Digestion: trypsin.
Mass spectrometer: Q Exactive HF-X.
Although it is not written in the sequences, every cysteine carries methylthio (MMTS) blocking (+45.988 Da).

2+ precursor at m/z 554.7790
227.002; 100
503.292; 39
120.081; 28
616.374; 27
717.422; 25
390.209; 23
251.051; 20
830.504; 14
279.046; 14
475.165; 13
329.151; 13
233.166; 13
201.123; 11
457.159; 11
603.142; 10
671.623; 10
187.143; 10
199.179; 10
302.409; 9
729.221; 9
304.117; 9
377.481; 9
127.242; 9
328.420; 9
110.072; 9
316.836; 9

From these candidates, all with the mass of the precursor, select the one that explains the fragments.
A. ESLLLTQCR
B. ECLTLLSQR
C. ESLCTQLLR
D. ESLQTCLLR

The answer is B, ECLTLLSQR.

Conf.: 99%
Marked peaks:
- 251.051: a2
- 279.046: b2
- 390.209: y3
- 475.165: b4-H2O
- 503.292: y4
- 616.374: y5
- 717.422: y6
- 830.504: y7